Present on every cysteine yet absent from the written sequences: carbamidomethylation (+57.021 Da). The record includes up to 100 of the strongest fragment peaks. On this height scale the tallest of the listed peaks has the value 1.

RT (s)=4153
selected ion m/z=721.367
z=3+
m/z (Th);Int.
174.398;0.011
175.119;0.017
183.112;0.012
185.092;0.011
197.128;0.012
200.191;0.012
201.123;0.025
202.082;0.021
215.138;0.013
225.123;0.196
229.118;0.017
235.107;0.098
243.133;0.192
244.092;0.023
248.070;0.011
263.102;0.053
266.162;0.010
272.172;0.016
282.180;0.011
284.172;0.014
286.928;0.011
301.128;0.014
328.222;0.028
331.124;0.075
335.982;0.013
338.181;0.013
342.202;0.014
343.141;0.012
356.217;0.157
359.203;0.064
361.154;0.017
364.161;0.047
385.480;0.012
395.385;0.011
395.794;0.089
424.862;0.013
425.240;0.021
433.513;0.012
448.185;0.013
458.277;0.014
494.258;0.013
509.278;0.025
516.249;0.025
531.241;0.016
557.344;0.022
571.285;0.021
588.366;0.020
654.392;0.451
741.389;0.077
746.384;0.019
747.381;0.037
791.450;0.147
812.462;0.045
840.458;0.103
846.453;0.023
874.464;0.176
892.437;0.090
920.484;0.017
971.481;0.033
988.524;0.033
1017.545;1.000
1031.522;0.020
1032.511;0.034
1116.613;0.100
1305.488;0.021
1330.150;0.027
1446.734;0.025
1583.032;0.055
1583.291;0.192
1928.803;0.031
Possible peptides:
1. [+42.0106]-SLLCSLSNEVPEHPVVSPR (prob. 99%)
Molecular formula: C93H152N26O31S
Calculated mass: 2161.0838 Da
Matched intensity: 65%
Backbone bonds with an ion: 13 of 18
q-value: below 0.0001
Fragment assignments: 175.119 is y1+, 183.112 is internal SL-H2O, 185.092 is internal SP, 197.128 is internal VP, 201.123 is internal SL, 202.082 is internal SN, 215.138 is a2+, 225.123 is b2-H2O+, 229.118 is internal EV, 243.133 is b2+, 244.092 is internal NE, 248.070 is internal CS, 272.172 is y2+, 328.222 is a3+, 331.124 is internal SNE, 343.141 is internal LCS-H2O, 356.217 is b3+, 359.203 is y3+, 361.154 is internal LCS, 364.161 is internal PEH, 448.185 is internal CSLS, 509.278 is y9++, 516.249 is b4+, 557.344 is y5+, 654.392 is y6+, 791.450 is y7+, 920.484 is y8+, 1017.545 is y9+, 1116.613 is y10+, 1446.734 is y13+

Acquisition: The sample was obtained from Schistosoma mansoni. Reanalysis of shotgun proteomics data from dissected esophageal fragments of adult Schistosoma mansoni worms, aimed at characterising esophageal gland proteins (such as MEG proteins) as potential vaccine antigens. The original design compared esophageal fragments with the posterior male body as a reference proteome. The enzyme used for digestion was trypsin. Acquisition was done on Q Exactive HF.